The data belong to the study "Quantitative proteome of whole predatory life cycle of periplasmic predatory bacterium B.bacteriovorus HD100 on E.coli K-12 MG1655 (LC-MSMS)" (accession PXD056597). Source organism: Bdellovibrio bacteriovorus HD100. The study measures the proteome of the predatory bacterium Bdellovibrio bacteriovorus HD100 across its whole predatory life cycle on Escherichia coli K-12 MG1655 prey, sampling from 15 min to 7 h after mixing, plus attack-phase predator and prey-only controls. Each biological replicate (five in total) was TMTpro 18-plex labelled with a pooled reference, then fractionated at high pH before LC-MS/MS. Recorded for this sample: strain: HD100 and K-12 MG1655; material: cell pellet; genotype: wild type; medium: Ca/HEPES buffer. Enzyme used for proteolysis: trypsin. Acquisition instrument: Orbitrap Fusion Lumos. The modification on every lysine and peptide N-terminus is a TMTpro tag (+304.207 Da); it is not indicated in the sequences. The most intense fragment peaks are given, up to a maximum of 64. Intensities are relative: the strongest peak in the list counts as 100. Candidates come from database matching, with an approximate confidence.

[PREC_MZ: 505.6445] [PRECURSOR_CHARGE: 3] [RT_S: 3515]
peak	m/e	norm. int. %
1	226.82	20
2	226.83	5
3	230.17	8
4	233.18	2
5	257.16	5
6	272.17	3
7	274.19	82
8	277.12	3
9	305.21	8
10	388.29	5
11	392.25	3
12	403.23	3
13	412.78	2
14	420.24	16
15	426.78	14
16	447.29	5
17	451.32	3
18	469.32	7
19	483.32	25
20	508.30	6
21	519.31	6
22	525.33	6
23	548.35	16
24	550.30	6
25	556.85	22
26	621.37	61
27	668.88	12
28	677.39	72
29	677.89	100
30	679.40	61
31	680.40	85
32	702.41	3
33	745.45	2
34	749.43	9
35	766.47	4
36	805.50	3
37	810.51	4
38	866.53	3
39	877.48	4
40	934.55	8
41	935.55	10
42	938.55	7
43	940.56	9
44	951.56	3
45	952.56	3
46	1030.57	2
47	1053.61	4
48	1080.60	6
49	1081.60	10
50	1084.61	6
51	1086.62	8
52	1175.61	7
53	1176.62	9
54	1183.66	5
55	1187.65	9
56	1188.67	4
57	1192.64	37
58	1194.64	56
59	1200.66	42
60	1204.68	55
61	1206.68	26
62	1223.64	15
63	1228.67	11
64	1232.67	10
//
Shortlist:
1. DKIFEVR (confidence 98%)
Modified residues: only the fixed ones | Chemical formula: C57[13C]14H117N13[15N]4O18 | Mass error: +0.2 ppm | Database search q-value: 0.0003 | Source protein: Putative sporulation protein R (Bd0231, Q6MR68) | Order taken from the database: V6-R7
Labelled peaks:
| m/z | ion |
|---|---|
| 274.19 | y2 |
| 621.37 | b5²⁺ |
| 483.32 | b3²⁺ |
| 556.85 | b4²⁺ |
| 420.24 | b1 |
| 548.35 | y6²⁺ |
| 426.78 | b2²⁺ |
| 305.21 | whole tag |
| 550.30 | y4 |
| 257.16 | y2-NH3 |
| 403.23 | y3 |
| 392.25 | a1 |